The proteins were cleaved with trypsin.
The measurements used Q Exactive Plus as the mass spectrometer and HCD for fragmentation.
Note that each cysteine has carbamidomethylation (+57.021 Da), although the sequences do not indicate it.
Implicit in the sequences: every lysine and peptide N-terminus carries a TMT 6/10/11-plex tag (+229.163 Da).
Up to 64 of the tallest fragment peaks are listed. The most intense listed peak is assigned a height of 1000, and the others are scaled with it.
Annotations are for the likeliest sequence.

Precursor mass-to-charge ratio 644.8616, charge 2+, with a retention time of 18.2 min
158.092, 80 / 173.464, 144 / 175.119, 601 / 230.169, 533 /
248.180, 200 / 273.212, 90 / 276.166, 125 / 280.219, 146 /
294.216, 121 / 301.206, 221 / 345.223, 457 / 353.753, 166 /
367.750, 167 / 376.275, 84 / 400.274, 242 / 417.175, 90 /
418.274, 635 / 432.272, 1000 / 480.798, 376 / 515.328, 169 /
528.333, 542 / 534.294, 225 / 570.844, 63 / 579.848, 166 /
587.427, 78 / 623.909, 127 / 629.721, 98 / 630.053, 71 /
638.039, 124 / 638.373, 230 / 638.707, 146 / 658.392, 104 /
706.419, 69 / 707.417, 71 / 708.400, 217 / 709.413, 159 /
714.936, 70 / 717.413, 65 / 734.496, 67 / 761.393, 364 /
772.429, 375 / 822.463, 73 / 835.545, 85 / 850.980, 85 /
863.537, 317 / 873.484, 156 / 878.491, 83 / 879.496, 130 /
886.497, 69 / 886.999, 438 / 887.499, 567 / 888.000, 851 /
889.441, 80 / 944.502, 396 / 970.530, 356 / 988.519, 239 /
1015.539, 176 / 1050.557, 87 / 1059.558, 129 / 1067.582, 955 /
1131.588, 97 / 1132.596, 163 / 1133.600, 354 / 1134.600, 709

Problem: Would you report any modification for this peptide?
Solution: Nope.

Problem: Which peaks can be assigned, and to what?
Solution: y1 = 175.119, y3 = 345.223, y7 = 761.393, y9 = 988.519, b1 = 301.206, b2 = 400.274, b3 = 528.333, b7 = 944.502, b8 = 1015.539, y1-NH3 = 158.092, a1 = 273.212, int(PFGD) = 417.175, cleaved tag = 230.169

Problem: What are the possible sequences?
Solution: AVQPFGDAVR (99%)
Likely also present: KFEPPTQEQVLR [z=3] - y4 = 515.328, b2 = 734.496, y6 = 772.429, b3 = 863.537, y8 = 970.530, y9 = 1067.582